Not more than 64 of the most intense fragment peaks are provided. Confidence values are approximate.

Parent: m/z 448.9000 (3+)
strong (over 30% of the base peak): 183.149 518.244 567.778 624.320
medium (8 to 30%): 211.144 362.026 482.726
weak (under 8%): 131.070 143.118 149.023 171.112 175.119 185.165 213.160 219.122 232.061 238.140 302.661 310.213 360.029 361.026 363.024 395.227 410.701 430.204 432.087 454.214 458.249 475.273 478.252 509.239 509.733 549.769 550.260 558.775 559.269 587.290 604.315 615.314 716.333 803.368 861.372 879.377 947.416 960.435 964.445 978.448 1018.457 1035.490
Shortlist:
1) PLVAGSSEEGSRR [secure]
Chemical formula: C54H93N19O21; Calculated mass: 1343.6793 Da; Precursor error: -0.9 ppm; Matched intensity: 89%; Bonds covered: 9 of 12; Residues whose order the peaks leave open: S7-E8, G10-R12
Labelled peaks: 143.118 VA-CO internal; 171.112 VA internal; 175.119 y1; 183.149 a2; 185.165 LV-CO internal; 211.144 b2; 213.160 LV internal; 238.140 y4(2+); 302.661 y5(2+); 310.213 b3; 410.701 y7(2+); 430.204 EGSR internal; 454.214 y8(2+); 458.249 y4-NH3; 475.273 y4; 482.726 y9(2+); 509.239 y10-H2O(2+); 509.733 y10-NH3(2+); 518.244 y10(2+); 558.775 y11-H2O(2+); 559.269 y11-NH3(2+); 567.778 y11(2+); 587.290 y5-NH3; 604.315 y5; 615.314 y12-H2O(2+); 624.320 y12(2+); 716.333 y6-NH3; 803.368 y7-NH3; 947.416 y9-NH3; 964.445 y9; 1018.457 y10-NH3; 1035.490 y10

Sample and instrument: The sample under study is from Homo sapiens. Fragmentation by HCD.